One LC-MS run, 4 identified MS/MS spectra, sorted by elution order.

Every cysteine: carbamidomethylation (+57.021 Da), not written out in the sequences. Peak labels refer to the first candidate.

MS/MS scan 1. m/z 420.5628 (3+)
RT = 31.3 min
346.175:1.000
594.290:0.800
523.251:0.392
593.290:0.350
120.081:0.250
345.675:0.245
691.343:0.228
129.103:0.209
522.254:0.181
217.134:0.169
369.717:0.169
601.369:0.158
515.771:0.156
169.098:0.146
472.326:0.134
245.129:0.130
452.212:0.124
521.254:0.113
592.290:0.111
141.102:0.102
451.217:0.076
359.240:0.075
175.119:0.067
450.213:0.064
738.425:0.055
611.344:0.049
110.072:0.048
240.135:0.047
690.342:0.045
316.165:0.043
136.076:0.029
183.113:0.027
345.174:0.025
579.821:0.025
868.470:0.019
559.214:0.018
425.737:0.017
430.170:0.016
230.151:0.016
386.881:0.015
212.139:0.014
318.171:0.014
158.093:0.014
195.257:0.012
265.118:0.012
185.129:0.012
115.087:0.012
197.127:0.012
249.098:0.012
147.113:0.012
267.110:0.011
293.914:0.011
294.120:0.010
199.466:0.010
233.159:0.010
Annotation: 175.119: y1, 359.240: y3, 472.326: y4, 601.369: y5, 738.425: y6, 369.717: y6^2+, 515.771: y8^2+, 579.821: y9^2+, 386.881: y9^3+, 230.151: b2, 522.254: b4, 158.093: y1-17, 212.139: b2-18, 110.072: immonium H, 136.076: immonium Y
ID: TKYEHELALR, 90%; alternatively TKQ[+0.9840]PIPAAYNR, 5%
The evidence is split between these peptides.

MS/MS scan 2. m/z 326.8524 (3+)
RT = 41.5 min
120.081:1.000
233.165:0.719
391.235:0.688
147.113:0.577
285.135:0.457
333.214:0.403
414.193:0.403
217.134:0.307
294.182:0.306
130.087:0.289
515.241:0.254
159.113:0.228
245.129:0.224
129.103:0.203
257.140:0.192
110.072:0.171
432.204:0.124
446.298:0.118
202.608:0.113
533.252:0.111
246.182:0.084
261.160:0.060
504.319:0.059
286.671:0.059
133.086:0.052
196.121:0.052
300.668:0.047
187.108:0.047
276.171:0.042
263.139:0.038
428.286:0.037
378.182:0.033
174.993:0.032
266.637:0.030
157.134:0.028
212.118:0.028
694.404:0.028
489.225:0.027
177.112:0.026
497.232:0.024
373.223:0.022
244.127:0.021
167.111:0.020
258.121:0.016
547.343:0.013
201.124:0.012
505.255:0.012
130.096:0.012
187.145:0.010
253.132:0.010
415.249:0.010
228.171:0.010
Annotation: 147.113: y1, 246.182: y2, 333.214: y3, 167.111: y3^2+, 446.298: y4, 547.343: y5, 285.135: b2, 432.204: b3, 533.252: b4, 129.103: y1-18, 130.087: y1-17, 228.171: y2-18, 428.286: y4-18, 414.193: b3-18, 515.241: b4-18, 258.121: b4-18^2+, 257.140: a2, 505.255: a4, 159.113: internal-SV-28, 187.108: internal-SV, 201.124: internal-LS, 110.072: immonium H, 120.081: immonium F
ID: HFFTLSVK, 99%

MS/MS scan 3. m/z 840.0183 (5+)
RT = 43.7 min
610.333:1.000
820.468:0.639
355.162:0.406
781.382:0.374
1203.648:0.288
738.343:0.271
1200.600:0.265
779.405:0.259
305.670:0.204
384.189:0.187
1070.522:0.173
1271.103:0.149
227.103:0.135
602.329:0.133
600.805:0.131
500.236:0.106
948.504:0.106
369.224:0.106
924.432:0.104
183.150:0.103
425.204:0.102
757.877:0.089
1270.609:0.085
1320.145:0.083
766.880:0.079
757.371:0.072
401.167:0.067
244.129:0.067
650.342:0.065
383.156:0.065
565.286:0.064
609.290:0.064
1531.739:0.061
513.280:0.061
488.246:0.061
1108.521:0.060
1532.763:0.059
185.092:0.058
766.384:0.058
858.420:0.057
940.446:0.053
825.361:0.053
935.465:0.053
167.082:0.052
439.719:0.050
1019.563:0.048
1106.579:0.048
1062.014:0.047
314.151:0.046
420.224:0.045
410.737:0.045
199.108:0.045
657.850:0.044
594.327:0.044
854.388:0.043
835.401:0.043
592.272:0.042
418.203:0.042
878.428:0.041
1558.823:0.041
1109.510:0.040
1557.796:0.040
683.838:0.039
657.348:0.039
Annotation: 369.224: y3, 513.280: y5, 610.333: y6, 305.670: y6^2+, 820.468: y8, 410.737: y8^2+, 1019.563: y10, 1203.648: y12, 602.329: y12^2+, 1557.796: y15, 779.405: y15^2+, 650.342: b5, 781.382: b6, 878.428: b7, 439.719: b7^2+, 488.246: b8^2+, 565.286: b10^2+, 1200.600: b11, 600.805: b11^2+, 1531.739: b14, 766.384: b14^2+, 858.420: b16^2+, 1070.522: b20^2+, 1270.609: b24^2+, 1320.145: b25^2+, 657.348: y13-18^2+, 657.850: y13-17^2+, 683.838: b13-18^2+, 757.371: b14-18^2+, 167.082: internal-PS-18, 185.092: internal-PS, 199.108: internal-PT, 227.103: internal-EP, 355.162: internal-PEQ, 384.189: internal-QPSA, 401.167: internal-EPSS, 420.224: internal-PPPGA, 425.204: internal-PPTE, 500.236: internal-PSSEV, 594.327: internal-PSAQPL, 609.290: internal-PSPPTE, 757.877: b14-18^2+ M+1, 766.880: b14^2+ M+1, 1271.103: b24^2+ M+1
ID: LVHHYMPPPGAPSFPSPPTEPSSEVPEQPSAQPLPGSPPR, 90%

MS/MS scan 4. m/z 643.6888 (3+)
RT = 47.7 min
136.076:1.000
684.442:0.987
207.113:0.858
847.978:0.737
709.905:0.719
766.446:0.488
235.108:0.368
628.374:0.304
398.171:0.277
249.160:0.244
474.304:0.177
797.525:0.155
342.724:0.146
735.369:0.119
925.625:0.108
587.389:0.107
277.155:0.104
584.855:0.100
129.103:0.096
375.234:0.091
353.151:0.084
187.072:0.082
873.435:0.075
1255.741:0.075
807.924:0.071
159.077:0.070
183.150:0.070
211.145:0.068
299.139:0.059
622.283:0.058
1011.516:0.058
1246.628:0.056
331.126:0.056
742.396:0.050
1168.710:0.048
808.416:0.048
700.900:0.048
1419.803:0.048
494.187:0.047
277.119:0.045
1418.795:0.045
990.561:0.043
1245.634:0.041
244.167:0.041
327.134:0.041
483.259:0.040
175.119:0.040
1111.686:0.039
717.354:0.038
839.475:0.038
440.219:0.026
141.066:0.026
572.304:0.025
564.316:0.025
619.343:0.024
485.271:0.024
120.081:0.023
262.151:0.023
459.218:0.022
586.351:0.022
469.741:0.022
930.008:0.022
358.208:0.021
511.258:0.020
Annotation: 175.119: y1, 262.151: y2, 375.234: y3, 474.304: y4, 587.389: y5, 684.442: y6, 342.724: y6^2+, 797.525: y7, 925.625: y8, 1111.686: y10, 1168.710: y11, 584.855: y11^2+, 1255.741: y12, 628.374: y12^2+, 1418.795: y13, 709.905: y13^2+, 766.446: y14^2+, 847.978: y15^2+, 235.108: b2, 398.171: b3, 511.258: b4, 358.208: y3-17, 700.900: y13-18^2+, 207.113: a2, 483.259: a4, 159.077: internal-GE-28, 183.150: internal-IP-28, 187.072: internal-GE, 211.145: internal-IP, 249.160: internal-YI-28, 277.155: internal-YI, 299.139: internal-YY-28, 327.134: internal-YY, 331.126: internal-SGGE, 440.219: internal-YYI, 136.076: immonium Y, 1419.803: y13 M+1
ID: AYYIYSGGEKIPLVLSR, 99%

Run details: This sample is of Homo sapiens origin. Cleavage enzyme: trypsin. The technique used to fragment the peptides was HCD.